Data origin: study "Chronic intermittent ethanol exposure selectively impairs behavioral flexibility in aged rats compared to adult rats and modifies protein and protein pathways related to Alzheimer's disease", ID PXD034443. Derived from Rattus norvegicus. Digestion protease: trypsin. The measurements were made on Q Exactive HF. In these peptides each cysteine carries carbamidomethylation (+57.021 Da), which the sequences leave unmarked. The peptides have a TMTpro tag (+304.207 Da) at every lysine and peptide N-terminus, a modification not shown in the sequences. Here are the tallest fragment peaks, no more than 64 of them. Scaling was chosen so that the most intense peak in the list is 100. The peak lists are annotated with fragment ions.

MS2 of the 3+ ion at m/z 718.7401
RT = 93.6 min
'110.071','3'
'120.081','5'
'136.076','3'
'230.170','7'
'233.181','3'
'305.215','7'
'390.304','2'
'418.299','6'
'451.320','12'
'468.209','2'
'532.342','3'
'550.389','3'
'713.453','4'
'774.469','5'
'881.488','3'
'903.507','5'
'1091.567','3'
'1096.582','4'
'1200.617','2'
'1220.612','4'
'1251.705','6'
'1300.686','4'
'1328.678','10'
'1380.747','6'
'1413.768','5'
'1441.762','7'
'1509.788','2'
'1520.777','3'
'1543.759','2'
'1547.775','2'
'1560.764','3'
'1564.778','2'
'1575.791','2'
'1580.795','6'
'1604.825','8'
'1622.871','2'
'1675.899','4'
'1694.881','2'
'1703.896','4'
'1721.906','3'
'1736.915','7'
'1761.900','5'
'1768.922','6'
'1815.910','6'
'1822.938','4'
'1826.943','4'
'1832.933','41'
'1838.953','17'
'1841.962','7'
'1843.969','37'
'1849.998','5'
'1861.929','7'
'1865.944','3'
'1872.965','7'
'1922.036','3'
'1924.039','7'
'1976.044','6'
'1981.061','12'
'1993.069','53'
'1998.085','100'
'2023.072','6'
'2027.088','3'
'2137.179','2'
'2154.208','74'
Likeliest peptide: unknown
Precursor neutral mass: 2153.198 Da